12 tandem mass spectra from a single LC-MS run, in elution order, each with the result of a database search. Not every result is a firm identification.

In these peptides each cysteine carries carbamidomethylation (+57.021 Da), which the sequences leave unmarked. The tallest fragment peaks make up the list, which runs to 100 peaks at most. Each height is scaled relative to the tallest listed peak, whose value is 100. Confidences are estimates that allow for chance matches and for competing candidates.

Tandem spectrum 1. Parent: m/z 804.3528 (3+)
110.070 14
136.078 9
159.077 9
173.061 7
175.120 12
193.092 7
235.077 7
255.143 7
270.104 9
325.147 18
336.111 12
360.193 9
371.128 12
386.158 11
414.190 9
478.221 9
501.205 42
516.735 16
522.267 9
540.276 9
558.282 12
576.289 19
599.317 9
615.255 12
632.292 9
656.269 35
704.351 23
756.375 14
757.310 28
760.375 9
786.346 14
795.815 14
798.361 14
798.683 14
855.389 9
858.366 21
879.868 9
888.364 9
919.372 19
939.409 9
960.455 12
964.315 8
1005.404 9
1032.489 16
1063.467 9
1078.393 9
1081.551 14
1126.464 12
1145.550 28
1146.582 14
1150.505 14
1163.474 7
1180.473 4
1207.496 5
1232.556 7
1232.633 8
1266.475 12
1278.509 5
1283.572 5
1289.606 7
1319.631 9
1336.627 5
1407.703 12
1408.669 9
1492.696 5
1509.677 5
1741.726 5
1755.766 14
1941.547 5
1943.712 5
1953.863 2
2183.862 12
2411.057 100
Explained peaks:
ion	m/z
y3	371.128
y6	656.269
y7	757.310
y8	858.366
y9	1005.404
y12	1266.475
b7	919.372
b8 2+	516.735
b9	1145.550
b11	1319.631
b15	1755.766
b17	1953.863
y4-H3PO4	360.193
y6-H3PO4	558.282
y8-H3PO4	760.375
b9-CH4SO	1081.551
precursor-H2O 3+	798.361
precursor-NH3 3+	798.683
Best hit: M[Oxidation]EEERVELLSSSM[Oxidation]TTPTSS[Phospho]GK
Confidence in the match: medium, 70%
Next best: M[Oxidation]EEERVELLSSSM[Oxidation]TTPTS[Phospho]SGK, very low, 20%
The doubt is over which residue is modified.

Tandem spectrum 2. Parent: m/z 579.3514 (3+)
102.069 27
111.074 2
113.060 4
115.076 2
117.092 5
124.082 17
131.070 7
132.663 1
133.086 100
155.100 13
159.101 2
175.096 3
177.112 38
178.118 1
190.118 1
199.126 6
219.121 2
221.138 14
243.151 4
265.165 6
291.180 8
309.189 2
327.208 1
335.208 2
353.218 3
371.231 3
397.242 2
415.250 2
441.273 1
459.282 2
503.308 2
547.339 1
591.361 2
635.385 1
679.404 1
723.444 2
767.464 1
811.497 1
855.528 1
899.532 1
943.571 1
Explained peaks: no ion series assigned
Best hit: none found

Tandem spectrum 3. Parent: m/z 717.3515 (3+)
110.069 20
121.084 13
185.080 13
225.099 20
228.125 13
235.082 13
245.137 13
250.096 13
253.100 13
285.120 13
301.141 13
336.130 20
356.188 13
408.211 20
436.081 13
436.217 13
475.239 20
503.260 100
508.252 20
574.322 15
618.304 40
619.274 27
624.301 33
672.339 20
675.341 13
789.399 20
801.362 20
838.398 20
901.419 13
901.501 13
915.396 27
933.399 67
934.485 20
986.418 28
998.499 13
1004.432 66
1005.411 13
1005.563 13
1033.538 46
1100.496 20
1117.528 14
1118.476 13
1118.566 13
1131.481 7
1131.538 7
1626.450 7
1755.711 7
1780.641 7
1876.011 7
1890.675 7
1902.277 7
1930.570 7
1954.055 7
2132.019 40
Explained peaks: no ion series assigned
Best hit: no confident match

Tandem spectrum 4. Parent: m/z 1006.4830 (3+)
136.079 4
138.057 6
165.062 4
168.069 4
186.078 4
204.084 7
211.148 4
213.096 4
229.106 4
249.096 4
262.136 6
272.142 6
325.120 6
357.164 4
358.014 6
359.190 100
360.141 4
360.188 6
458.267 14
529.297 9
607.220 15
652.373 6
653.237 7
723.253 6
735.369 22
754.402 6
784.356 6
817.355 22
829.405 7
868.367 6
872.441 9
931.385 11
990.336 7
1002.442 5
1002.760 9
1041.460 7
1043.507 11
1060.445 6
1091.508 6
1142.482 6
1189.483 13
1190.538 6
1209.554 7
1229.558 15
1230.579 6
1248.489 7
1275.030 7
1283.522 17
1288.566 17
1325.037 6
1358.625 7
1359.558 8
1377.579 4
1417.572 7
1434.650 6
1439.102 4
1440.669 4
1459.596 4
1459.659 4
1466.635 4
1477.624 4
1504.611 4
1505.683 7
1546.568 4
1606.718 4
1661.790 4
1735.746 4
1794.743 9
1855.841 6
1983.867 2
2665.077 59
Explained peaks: no ion series assigned
Best hit: no confident match

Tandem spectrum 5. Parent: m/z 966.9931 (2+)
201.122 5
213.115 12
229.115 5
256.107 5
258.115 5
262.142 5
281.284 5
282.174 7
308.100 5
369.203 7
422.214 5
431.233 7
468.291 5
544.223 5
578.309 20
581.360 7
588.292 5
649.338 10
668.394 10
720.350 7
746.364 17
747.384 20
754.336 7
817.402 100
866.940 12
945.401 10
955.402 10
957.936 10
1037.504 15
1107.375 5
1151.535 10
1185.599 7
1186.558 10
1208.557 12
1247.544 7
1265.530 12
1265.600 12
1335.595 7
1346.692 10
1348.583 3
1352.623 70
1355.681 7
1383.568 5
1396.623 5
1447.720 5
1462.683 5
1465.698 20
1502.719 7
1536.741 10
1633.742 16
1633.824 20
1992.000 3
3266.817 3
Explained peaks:
ion	m/z
y4	431.233
y5	578.309
y6	649.338
y10	1037.504
y11	1151.535
y12	1208.557
y13	1265.600
y14	1352.623
y15	1465.698
y16	1536.741
y17	1633.824
y17 2+	817.402
y18 2+	866.940
b2	201.122
b5	468.291
b6	581.360
b7	668.394
b15	1355.681
b16	1502.719
y14-NH3	1335.595
y15-H2O	1447.720
Best hit: SIVPAISGGNSETAAFANAR
Confidence in the match: high, 98%
Molecular formula: C82H133N25O29

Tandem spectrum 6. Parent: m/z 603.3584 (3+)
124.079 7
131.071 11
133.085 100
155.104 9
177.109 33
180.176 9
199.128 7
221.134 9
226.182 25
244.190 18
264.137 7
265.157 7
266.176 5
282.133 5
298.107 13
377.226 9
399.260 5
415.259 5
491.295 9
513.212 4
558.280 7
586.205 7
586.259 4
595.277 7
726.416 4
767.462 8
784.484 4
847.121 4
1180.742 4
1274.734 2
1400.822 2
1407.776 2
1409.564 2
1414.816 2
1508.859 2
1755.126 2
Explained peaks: no ion series assigned
Best hit: not identified

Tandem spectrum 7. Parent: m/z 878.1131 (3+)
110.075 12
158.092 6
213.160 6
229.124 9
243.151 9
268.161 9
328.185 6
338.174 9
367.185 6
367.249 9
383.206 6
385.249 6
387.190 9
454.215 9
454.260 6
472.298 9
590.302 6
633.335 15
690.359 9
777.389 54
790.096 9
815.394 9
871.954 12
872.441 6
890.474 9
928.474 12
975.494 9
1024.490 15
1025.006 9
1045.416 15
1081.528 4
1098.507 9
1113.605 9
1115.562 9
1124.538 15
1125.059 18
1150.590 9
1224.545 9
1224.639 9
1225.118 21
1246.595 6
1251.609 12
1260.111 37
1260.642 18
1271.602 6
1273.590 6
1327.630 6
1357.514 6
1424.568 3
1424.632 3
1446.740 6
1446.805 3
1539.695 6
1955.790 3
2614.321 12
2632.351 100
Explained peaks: no ion series assigned
Best hit: not identified

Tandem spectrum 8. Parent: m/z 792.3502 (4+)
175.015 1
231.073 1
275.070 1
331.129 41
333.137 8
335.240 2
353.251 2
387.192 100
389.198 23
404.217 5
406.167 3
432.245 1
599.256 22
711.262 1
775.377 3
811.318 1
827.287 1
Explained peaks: no ion series assigned
Best hit: not identified

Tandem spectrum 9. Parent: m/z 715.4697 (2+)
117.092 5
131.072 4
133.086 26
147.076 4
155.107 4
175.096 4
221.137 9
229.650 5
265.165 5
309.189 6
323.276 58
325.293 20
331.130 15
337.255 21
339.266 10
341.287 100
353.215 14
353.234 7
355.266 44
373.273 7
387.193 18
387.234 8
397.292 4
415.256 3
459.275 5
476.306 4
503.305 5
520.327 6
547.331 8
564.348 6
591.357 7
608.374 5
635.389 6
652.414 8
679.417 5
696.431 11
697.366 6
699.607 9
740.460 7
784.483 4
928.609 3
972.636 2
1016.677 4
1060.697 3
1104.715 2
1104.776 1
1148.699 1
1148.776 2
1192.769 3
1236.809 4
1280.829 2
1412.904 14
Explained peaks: no ion series assigned
Best hit: unidentified

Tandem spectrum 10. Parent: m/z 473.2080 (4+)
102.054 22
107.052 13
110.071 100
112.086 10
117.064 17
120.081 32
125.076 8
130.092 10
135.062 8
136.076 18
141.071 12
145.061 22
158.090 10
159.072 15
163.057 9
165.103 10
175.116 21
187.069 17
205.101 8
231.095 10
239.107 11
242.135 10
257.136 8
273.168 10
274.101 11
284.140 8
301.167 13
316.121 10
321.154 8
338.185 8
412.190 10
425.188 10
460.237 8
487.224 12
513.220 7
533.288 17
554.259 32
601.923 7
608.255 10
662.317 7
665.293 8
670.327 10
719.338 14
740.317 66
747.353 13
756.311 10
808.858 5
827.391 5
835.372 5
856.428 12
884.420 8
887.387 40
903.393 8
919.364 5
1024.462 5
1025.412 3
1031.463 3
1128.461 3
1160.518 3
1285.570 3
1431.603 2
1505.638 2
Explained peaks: no ion series assigned
Best hit: unknown

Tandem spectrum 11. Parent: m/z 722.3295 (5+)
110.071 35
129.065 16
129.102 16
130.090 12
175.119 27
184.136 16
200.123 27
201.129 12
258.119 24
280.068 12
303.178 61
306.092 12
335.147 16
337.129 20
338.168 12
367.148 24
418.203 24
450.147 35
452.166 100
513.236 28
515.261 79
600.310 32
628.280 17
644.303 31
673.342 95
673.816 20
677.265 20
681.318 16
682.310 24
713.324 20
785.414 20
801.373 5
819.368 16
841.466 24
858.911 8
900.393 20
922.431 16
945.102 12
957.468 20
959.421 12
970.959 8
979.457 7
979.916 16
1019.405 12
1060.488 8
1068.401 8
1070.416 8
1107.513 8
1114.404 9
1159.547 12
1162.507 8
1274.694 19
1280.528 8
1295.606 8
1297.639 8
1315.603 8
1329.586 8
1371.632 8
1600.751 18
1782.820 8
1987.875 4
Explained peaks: no ion series assigned
Best hit: no peptide assigned

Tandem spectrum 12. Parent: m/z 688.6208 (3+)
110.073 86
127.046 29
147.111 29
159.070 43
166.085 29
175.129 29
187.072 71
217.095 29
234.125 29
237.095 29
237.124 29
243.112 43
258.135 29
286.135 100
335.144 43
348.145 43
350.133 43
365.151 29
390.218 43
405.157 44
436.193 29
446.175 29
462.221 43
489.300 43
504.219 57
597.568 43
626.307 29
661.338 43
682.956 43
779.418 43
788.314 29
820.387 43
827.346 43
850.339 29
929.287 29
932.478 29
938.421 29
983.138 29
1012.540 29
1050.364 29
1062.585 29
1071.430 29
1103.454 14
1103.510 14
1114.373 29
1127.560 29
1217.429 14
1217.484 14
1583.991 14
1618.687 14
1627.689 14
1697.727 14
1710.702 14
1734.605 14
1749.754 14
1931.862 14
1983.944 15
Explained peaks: no ion series assigned
Best hit: no reliable match

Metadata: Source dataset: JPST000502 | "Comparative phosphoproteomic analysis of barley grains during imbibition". The study asks how after-ripening, which reduces grain dormancy, changes phosphosignaling in barley embryos during water imbibition. Freshly harvested and after-ripened half-grains were imbibed for 0, 1, 3 and 10 h, and the phosphoproteomes of the dissected embryos were compared. Sample conditions: organism: Hordeum vulgare; strain: Golden Promise; material: embryo; extract: phosphopeptide enrichment (HAMMOC, titania). Enzymatic digestion was performed using trypsin. MS instrument: TripleTOF 5600.